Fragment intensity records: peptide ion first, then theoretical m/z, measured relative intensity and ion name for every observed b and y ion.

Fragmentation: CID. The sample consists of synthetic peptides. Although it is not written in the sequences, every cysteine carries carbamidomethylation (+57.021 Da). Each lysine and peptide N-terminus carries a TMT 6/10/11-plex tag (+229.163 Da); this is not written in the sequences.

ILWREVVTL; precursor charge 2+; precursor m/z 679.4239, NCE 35
233.150/10 [y2+]
343.254/27 [b1+]
399.763/17 [b4++]
456.338/30 [b2+]
464.284/40 [b5++]
513.819/57 [b6++]
563.353/88 [b7++]
613.877/100 [b8++]
642.418/12 [b3+]
716.430/9 [y6+]
798.519/2 [b4+]
902.509/31 [y7+]
927.561/4 [b5+]
1015.594/61 [y8+]
1026.630/14 [b6+]
1125.698/25 [b7+]
1226.746/2 [b8+]

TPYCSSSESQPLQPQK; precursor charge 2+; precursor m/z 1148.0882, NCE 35
331.218/2 [b1+]
376.276/11 [y1+]
504.334/4 [y2+]
591.334/4 [b3+]
601.387/100 [y3+]
729.446/7 [y4+]
751.365/4 [b4+]
838.397/4 [b5+]
842.530/2 [y5+]
925.429/5 [b6+]
939.582/81 [y6+]
982.983/6 [y15++]
1012.461/6 [b7+]
1067.641/4 [y7+]
1154.673/4 [y8+]
1228.535/9 [b9+]
1283.716/4 [y9+]
1356.594/53 [b10+]
1370.748/5 [y10+]
1453.647/1 [b11+]
1457.780/4 [y11+]
1544.812/4 [y12+]
1566.731/16 [b12+]
1694.789/53 [b13+]
1704.842/2 [y13+]
1919.901/3 [b15+]
1964.958/11 [y15+]

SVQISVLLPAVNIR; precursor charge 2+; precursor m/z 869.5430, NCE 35
288.203/2 [y2+]
317.202/17 [b1+]
402.246/4 [y3+]
416.271/25 [b2+]
501.314/2 [y4+]
544.329/73 [b3+]
572.352/2 [y5+]
657.413/45 [b4+]
669.404/100 [y6+]
744.445/37 [b5+]
782.488/44 [y7+]
843.514/39 [b6+]
895.572/54 [y8+]
956.598/79 [b7+]
994.641/25 [y9+]
1069.682/80 [b8+]
1081.673/97 [y10+]
1194.757/41 [y11+]
1237.772/4 [b10+]
1322.815/37 [y12+]
1336.840/4 [b11+]
1421.884/17 [y13+]
1450.883/3 [b12+]
1563.967/5 [b13+]

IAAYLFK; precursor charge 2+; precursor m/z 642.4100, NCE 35
343.254/45 [b1+]
376.276/33 [y1+]
414.291/49 [b2+]
485.328/66 [b3+]
523.344/54 [y2+]
636.428/33 [y3+]
648.392/28 [b4+]
761.476/42 [b5+]
799.492/58 [y4+]
870.529/49 [y5+]
908.544/18 [b6+]
941.566/100 [y6+]

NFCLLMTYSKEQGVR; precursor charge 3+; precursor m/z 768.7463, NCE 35
230.137/29 [y4++]
274.187/2 [y2+]
331.209/11 [y3+]
344.213/18 [b1+]
459.267/35 [y4+]
473.288/14 [y6++]
491.282/12 [b2+]
516.804/6 [y7++]
588.310/17 [y5+]
598.335/20 [y8++]
648.859/14 [y9++]
651.312/48 [b3+]
714.379/26 [y10++]
770.921/2 [y11++]
827.463/25 [y12++]
858.965/50 [b10++]
877.480/55 [b5+]
907.479/41 [y13++]
923.486/100 [b11++]
945.568/11 [y6+]
981.013/33 [y14++]
987.515/33 [b12++]
1008.521/20 [b6+]
1016.026/28 [b13++]
1032.600/20 [y7+]
1065.560/95 [b14++]
1109.568/9 [b7+]
1195.663/16 [y8+]
1272.632/4 [b8+]
1296.711/16 [y9+]
1359.664/2 [b9+]
1427.751/10 [y10+]
1540.835/3 [y11+]
1974.023/1 [b12+]

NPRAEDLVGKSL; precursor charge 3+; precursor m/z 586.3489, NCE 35
299.187/4 [b3++]
344.213/5 [b1+]
399.227/10 [b5++]
456.740/100 [b6++]
513.282/12 [b7++]
562.817/7 [b8++]
576.392/3 [y3+]
633.413/18 [y4+]
707.417/8 [y11++]
732.482/8 [y5+]
845.566/33 [y6+]
912.474/2 [b6+]
960.593/3 [y7+]
1124.626/1 [b8+]

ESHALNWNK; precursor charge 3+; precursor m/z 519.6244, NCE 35
292.156/34 [b3++]
327.674/65 [b4++]
338.703/3 [y3++]
359.213/4 [b1+]
376.276/26 [y1+]
384.216/37 [b5++]
395.724/7 [y4++]
441.238/100 [b6++]
446.245/4 [b2+]
452.266/5 [y5++]
487.785/8 [y6++]
490.319/61 [y2+]
534.277/27 [b7++]
556.314/1 [y7++]
583.304/25 [b3+]
591.299/20 [b8++]
599.830/4 [y8++]
654.341/18 [b4+]
676.398/42 [y3+]
767.425/16 [b5+]
790.441/31 [y4+]
881.468/5 [b6+]
903.525/4 [y5+]

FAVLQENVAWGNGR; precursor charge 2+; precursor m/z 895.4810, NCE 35
346.183/3 [y3+]
377.239/41 [b1+]
403.205/14 [y4+]
448.276/58 [b2+]
501.741/1 [y9++]
547.344/74 [b3+]
589.284/27 [y5+]
622.313/2 [y11++]
660.428/75 [b4+]
671.847/3 [y12++]
707.365/2 [y13++]
759.390/13 [y7+]
788.487/35 [b5+]
873.433/77 [y8+]
917.529/30 [b6+]
1002.475/38 [y9+]
1031.572/31 [b7+]
1130.641/88 [b8+]
1201.678/53 [b9+]
1243.618/100 [y11+]
1342.686/45 [y12+]
1387.757/15 [b10+]
1413.723/62 [y13+]
1444.779/6 [b11+]
1558.822/3 [b12+]
1615.843/9 [b13+]

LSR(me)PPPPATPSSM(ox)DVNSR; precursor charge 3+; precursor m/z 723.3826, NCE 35
262.151/21 [y2+]
300.705/6 [b3++]
343.254/8 [b1+]
349.232/2 [b4++]
369.166/2 [y6++]
376.194/7 [y3+]
397.758/6 [b5++]
412.682/3 [y7++]
430.286/4 [b2+]
446.284/9 [b6++]
456.198/4 [y8++]
475.262/50 [y4+]
494.811/5 [b7++]
504.724/24 [y9++]
530.329/16 [b8++]
555.248/6 [y10++]
580.853/48 [b9++]
590.289/9 [y5+]
600.403/45 [b3+]
629.379/9 [b10++]
639.293/8 [y12++]
672.896/18 [b11++]
687.820/55 [y13++]
697.456/22 [b4+]
736.346/3 [y14++]
737.325/5 [y6+]
784.872/66 [y15++]
789.929/7 [b13++]
794.509/2 [b5+]
824.357/7 [y7+]
847.443/100 [b14++]
869.931/3 [y16++]
891.561/4 [b6+]
896.977/26 [b15++]
911.389/6 [y8+]
913.447/14 [y17++]
953.998/13 [b16++]
988.614/8 [b7+]
997.514/35 [b17++]
1008.441/28 [y9+]
1059.651/9 [b8+]
1109.489/2 [y10+]
1160.699/26 [b9+]
1180.526/3 [y11+]
1257.752/3 [b10+]
1277.579/4 [y12+]
1344.784/1 [b11+]
1374.632/2 [y13+]
1471.685/1 [y14+]
1568.737/1 [y15+]

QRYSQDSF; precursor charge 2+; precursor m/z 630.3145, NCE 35
253.118/1 [y2+]
358.229/1 [b1+]
368.145/1 [y3+]
382.716/2 [b4++]
446.746/5 [b5++]
496.204/2 [y4+]
504.259/100 [b6++]
514.330/3 [b2+]
547.775/20 [b7++]
583.236/1 [y5+]
677.393/1 [b3+]
892.484/1 [b5+]
902.400/2 [y7+]
1007.511/1 [b6+]

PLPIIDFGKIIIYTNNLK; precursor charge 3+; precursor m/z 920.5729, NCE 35
376.276/33 [y1+]
440.307/32 [b2+]
489.360/8 [y2+]
491.282/4 [y6++]
537.360/5 [b3+]
547.824/1 [y7++]
603.403/9 [y3+]
604.366/4 [y8++]
650.444/18 [b4+]
660.908/5 [y9++]
717.446/18 [y4+]
720.455/53 [b9++]
763.528/17 [b5+]
776.997/71 [b10++]
818.493/39 [y5+]
833.539/100 [b11++]
839.537/20 [y10++]
868.048/35 [y11++]
878.555/66 [b6+]
890.081/74 [b12++]
941.582/75 [y12++]
971.613/35 [b13++]
981.557/41 [y6+]
999.095/12 [y13++]
1022.137/12 [b14++]
1025.623/5 [b7+]
1055.637/9 [y14++]
1079.158/14 [b15++]
1082.645/3 [b8+]
1094.641/40 [y7+]
1112.179/1 [y15++]
1136.179/30 [b16++]
1160.706/73 [y16++]
1192.722/23 [b17++]
1207.725/28 [y8+]
1217.248/12 [y17++]
1320.809/23 [y9+]
1552.987/3 [b10+]
1666.071/2 [b11+]
1735.088/2 [y11+]
1882.157/1 [y12+]